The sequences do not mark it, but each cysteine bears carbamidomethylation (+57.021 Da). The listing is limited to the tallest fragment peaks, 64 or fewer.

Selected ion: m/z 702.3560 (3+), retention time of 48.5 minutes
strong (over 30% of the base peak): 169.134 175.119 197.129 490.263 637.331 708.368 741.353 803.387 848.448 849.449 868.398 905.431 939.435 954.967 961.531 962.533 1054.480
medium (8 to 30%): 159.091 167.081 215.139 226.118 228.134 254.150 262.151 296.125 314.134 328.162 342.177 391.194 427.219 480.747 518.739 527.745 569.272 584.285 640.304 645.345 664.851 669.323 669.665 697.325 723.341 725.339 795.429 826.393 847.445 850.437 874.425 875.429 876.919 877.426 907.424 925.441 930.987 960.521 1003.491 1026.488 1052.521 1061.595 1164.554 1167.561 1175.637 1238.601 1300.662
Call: VPVGFGVLTCDTVDQARDR
Conf.: near certain
Formula: C89H145N27O30S
Calculated mass: 2104.0371 Da
Error: +4.3 ppm
Share of listed intensity explained: 27%
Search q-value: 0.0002
From protein: 6,7-dimethyl-8-ribityllumazine synthase (ribE, Q0RF95)
Taxon: Frankia alni
Neutral mass: 2104.046 Da
Fragment assignments: 169.134 (a2), 175.119 (y1), 197.129 (b2), 254.150 (internal PVG), 480.747 (y8++), 645.345 (y5), 725.339 (y12++), 803.387 (y14++), 876.919 (y15++), 877.426 (y15++ M+1), 905.431 (y16++), 954.967 (y17++), 1003.491 (y18++)

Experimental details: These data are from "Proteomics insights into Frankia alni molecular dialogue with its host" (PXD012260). In terms of species, the sample is from Frankia alni ACN14a. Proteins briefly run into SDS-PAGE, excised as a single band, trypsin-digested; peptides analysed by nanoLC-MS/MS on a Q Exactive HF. The sample: strain: ACN14a. Digestion protease: trypsin.